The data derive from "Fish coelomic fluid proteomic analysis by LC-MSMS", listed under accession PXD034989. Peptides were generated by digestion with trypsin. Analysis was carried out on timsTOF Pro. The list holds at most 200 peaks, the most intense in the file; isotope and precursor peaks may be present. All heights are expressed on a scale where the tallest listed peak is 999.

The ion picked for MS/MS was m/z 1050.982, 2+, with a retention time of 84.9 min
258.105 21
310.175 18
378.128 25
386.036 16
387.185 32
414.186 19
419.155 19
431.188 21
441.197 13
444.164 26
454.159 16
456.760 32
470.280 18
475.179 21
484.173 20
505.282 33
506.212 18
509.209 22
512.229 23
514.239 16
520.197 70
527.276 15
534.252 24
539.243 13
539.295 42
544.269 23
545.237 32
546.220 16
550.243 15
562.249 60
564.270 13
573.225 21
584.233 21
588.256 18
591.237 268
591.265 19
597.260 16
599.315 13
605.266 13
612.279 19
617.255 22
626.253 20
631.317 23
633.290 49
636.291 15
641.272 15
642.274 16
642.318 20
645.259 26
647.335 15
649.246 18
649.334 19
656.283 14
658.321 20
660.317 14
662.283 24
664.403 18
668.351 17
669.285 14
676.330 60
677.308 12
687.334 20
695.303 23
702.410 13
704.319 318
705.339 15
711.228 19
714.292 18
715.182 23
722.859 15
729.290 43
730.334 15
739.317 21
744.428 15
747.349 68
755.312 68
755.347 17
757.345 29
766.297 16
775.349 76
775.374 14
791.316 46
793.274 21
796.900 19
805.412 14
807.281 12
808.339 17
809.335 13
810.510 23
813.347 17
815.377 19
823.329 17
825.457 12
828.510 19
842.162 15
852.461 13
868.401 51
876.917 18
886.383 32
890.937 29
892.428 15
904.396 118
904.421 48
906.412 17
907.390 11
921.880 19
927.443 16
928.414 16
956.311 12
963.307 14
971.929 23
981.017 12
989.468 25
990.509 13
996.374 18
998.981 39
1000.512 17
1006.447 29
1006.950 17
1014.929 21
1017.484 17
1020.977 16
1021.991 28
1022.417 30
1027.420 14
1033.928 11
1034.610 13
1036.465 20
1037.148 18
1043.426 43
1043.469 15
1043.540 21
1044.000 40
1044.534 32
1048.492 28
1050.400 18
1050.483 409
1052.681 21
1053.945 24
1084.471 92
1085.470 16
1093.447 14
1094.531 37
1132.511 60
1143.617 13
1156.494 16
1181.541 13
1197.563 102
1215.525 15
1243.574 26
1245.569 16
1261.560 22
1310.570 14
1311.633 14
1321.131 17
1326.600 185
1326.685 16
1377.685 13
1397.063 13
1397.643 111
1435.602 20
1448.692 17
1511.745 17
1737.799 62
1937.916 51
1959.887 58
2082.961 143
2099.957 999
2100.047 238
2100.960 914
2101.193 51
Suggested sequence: AAFDDAIAELDTLNEDSYK
Certainty: high, 99%
Molecular formula: C91H137N21O36
Calculated mass: 2099.9535 Da
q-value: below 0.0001
From protein: 14-3-3 protein epsilon (YWHAE, A0A8C9XB08)
Measured neutral mass: 2099.949 Da
Labelled peaks: 310.18 [y2], 378.13 [int. FDD], 512.23 [y4], 520.20 [b5], 573.23 [b6-H2O], 591.24 [b6], 641.27 [y5], 676.33 [a7], 704.32 [b7], 747.35 [y13-NH3 2+], 755.31 [y6], 757.35 [b8-H2O], 775.35 [b8], 868.40 [y7], 886.38 [b9-H2O], 904.40 [b9], 906.41 [y16 2+], 1006.45 [y18-H2O 2+], 1006.95 [y18-H2O 2+ iso1], 1017.48 [b10], 1084.47 [y9], 1085.47 [y9 iso1], 1132.51 [b11], 1197.56 [y10], 1215.53 [b12-H2O], 1326.60 [y11], 1397.64 [y12]